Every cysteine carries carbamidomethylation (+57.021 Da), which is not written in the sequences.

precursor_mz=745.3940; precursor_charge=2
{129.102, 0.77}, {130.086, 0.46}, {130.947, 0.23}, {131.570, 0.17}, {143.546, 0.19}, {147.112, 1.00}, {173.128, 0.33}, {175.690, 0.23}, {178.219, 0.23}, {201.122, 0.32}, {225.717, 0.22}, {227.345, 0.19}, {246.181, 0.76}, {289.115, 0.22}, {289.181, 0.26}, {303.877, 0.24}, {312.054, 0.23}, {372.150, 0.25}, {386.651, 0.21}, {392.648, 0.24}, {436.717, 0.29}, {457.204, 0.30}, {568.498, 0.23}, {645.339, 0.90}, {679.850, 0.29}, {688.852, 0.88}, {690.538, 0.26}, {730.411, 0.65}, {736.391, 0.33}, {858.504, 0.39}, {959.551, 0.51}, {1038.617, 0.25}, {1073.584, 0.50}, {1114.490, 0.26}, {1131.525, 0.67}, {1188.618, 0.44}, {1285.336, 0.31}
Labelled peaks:
mz,ion
147.112,y1 +K
246.181,y2 +V
730.411,y6
858.504,y7 +K
959.551,y8 +T
1073.584,y9 +N
1188.618,y10 +D
645.339,y11 2+ +T
688.852,y12 2+ +S
201.122,b2 +IS
1131.525,b10
129.102,y1-H2O
130.086,y1-NH3
679.850,y12-H2O 2+
1114.490,b10-NH3
173.128,a2
736.391,p-H2O 2+
372.150,NQE internal
Putative peptide: ISTDNTKNQEIVK
P(correct): 99%
Could also be: none
Formula: C62H108N18O24 | From protein: Ferric uptake regulation protein (Fjoh_2222, A5FHR4) | Position in protein: 4-16 | Order not shown by the fragments: N8-E10

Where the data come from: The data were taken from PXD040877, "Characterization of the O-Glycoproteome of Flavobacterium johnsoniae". The biological material was derived from Flavobacterium johnsoniae UW101. Conditions of this sample: strain: UW101; extract: SDS-PAGE gel bands, trypsin digest. Cleavage enzyme: trypsin. Acquisition instrument: Orbitrap Fusion Lumos.